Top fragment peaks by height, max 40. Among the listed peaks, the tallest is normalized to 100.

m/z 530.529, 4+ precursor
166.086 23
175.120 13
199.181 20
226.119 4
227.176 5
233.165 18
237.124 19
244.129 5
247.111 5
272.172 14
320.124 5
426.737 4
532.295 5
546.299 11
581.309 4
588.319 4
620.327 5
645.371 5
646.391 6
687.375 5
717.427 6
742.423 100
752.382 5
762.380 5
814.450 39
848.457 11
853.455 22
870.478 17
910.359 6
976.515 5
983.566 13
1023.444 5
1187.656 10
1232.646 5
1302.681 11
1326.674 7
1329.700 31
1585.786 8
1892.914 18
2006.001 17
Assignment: ILDKM[+15.9949]EADGFIQPVKQDR
Chance of being right: 0.99
Calculated monoisotopic mass: 2118.0779 Da | Matched intensity: 54% | Cleavages seen: 10 of 17 | Protein match: ABC transporter domain-containing protein (SMACR_05099, A0A8S8ZWU8) | Protein positions: 358-375 | Species: Sordaria macrospora | Order not fixed by the main ion series: D3-A7, G9-F10, K15-D17
Peak assignments:
166.086 23 unassigned
175.120 13 y1+
199.181 20 a2+
226.119 4 int. QP
227.176 5 b2+
233.165 18 unassigned
237.124 19 unassigned
244.129 5 int. DK
247.111 5 unassigned
272.172 14 unassigned
320.124 5 int. DGF
426.737 4 y7-H2O++
532.295 5 unassigned
546.299 11 y4+
581.309 4 unassigned
588.319 4 unassigned
620.327 5 unassigned
645.371 5 y5+
646.391 6 unassigned
687.375 5 unassigned
717.427 6 unassigned
742.423 100 y6+
752.382 5 unassigned
762.380 5 unassigned
814.450 39 unassigned
848.457 11 unassigned
853.455 22 y7-NH3+
870.478 17 y7+
910.359 6 unassigned
976.515 5 unassigned
983.566 13 y8+
1023.444 5 unassigned
1187.656 10 y10+
1232.646 5 unassigned
1302.681 11 y11+
1326.674 7 unassigned
1329.700 31 unassigned
1585.786 8 unassigned
1892.914 18 y16+
2006.001 17 y17+

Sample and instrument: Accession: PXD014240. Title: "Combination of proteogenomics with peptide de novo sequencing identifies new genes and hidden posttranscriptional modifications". Species: Sordaria macrospora. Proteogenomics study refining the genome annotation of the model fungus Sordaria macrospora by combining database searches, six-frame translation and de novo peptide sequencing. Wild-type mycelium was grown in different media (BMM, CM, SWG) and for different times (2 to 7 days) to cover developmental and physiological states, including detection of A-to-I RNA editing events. Experimental condition: strain: R19027 (wild type); genotype: wild type; genome: PRJNA391581; material: mycelium; time: 7 days; medium: BMM liquid medium; method: trypsin digestion, pH 8. Enzyme used for proteolysis: trypsin.